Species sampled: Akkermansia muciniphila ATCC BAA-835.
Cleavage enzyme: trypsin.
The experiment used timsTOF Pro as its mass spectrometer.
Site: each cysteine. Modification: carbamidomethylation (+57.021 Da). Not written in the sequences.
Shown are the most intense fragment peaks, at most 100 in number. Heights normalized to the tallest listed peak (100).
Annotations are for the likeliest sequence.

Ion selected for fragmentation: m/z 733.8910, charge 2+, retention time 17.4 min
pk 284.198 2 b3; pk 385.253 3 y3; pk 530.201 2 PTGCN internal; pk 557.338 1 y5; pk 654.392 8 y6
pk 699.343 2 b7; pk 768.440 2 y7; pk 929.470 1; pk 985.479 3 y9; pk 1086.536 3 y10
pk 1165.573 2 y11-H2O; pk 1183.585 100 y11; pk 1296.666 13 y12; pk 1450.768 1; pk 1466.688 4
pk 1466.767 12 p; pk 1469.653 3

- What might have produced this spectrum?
  GLIPTGCNPTAPLR
Estimated confidence: 99%

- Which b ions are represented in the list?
  b3 and b7.

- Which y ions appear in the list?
  y3, y5, y6, y7, y9, y10, y11 and y12.

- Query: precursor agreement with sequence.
  Computed m/z 733.8928, giving -2.5 ppm error.